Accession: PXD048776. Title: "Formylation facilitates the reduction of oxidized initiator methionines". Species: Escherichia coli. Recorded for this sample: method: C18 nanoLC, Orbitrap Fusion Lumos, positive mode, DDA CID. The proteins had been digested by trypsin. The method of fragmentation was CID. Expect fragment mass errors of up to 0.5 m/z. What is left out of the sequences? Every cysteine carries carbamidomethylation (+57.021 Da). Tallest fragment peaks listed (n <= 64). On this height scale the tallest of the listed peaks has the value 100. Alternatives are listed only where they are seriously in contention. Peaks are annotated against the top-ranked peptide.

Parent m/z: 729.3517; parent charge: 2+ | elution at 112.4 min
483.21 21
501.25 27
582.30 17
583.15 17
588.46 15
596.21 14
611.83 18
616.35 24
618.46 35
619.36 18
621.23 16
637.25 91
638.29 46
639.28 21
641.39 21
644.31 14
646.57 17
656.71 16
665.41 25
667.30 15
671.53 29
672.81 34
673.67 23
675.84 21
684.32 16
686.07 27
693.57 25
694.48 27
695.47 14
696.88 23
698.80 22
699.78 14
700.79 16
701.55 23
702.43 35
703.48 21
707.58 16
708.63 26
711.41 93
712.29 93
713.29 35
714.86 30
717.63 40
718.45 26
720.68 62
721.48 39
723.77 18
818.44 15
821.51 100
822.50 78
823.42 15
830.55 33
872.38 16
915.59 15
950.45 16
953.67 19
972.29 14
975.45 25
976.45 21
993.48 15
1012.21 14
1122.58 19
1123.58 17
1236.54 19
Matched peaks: 821.51 -> y7+ | 637.25 -> b5+ | 720.68 -> prec-H2O++ | 638.29 -> b5+ isotope | 975.45 -> b8+ | 483.21 -> y4+ | 1122.58 -> b9+ | 950.45 -> y8+ | 596.21 -> y5+
Proposed sequence: ETNYEPQLFLGF - less likely